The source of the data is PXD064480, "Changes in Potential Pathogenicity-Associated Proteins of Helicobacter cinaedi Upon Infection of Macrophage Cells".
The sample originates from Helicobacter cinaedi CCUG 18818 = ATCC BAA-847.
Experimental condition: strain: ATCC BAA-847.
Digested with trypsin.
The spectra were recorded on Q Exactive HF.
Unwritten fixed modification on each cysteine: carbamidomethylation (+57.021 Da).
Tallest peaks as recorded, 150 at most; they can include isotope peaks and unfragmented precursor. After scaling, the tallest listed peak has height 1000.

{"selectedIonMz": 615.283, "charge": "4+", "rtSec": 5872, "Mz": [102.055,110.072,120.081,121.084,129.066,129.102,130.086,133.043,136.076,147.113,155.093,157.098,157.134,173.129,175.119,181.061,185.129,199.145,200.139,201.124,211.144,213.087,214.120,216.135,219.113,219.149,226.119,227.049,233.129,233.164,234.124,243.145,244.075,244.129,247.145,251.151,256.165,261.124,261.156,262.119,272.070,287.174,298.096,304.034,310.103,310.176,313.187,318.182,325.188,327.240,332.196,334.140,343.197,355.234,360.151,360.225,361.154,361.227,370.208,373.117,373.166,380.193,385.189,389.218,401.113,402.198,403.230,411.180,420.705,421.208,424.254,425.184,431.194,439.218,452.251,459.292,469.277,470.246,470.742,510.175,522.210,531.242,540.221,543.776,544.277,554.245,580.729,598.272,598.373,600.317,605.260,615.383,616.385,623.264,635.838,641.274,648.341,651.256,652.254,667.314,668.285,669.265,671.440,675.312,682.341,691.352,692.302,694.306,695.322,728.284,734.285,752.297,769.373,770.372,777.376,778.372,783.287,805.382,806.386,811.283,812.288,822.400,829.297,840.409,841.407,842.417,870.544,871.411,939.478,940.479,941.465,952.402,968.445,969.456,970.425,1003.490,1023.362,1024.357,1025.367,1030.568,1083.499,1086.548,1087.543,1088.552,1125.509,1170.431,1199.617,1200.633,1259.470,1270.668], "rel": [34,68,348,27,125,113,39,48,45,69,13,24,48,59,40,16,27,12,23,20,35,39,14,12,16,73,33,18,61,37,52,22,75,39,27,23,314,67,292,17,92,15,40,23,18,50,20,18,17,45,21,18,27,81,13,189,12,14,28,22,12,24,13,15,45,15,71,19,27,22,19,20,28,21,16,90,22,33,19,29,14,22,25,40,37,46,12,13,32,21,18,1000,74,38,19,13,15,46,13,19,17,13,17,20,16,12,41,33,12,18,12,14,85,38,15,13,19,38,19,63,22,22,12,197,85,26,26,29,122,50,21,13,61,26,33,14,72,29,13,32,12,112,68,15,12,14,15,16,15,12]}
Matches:
* ECELHCPDFAIFVASKDEYK	0.99
Calculated monoisotopic mass: 2457.0981 Da; Cleavages seen: 13 of 19; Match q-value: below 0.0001; Protein match: 2-oxoglutarate-acceptor oxidoreductase subunit (oorD, A0AAI8MK68); Neutral mass: 2457.103 Da; Stretches of unproven order: E1-H5, P7-F9
Assigned peaks:
m/z 147.113: y1
m/z 310.176: y2
m/z 439.218: y3
m/z 554.245: y4
m/z 682.341: y5
m/z 769.373: y6
m/z 385.189: y6^2
m/z 840.409: y7
m/z 420.705: y7^2
m/z 939.478: y8
m/z 470.246: y8^2
m/z 1086.548: y9
m/z 543.776: y9^2
m/z 600.317: y10^2
m/z 1270.668: y11
m/z 635.838: y11^2
m/z 669.265: b5
m/z 829.297: b6
m/z 1259.470: b10
m/z 129.102: y1-H2O
m/z 130.086: y1-NH3
m/z 421.208: y3-H2O
m/z 822.400: y7-H2O
m/z 272.070: b2-H2O
m/z 401.113: b3-H2O
m/z 651.256: b5-H2O
m/z 811.283: b6-H2O
m/z 1023.362: b8-H2O
m/z 1170.431: b9-H2O
m/z 102.055: a1
m/z 641.274: a5
m/z 318.182: internal FVA
m/z 332.196: internal FAI
m/z 334.140: internal DFA
m/z 360.225: internal IFV
m/z 373.117: internal CPD
m/z 380.193: internal ELH
m/z 402.198: internal ASKD
m/z 411.180: internal LHC
m/z 431.194: internal PDFA
m/z 510.175: internal HCPD
m/z 540.221: internal CELH
m/z 544.277: internal PDFAI
m/z 110.072: Imm-H
m/z 120.081: Imm-F
m/z 133.043: Imm-C(cam)
m/z 136.076: Imm-Y
m/z 121.084: Imm-F+i
m/z 361.227: internal IFV+i
m/z 652.254: b5-H2O+i
m/z 770.372: y6+i
m/z 812.288: b6-H2O+i
m/z 841.407: y7+i
m/z 842.417: y7+2i
m/z 940.479: y8+i
m/z 1024.357: b8-H2O+i
m/z 1025.367: b8-H2O+2i
m/z 1087.543: y9+i
m/z 1088.552: y9+2i
Probable co-eluting peptide: SLCAQALNILK, charge 2, m/z 615.85; its peaks: b2 201.124, b3 361.154, y6 671.440, y8 870.544, y9 1030.568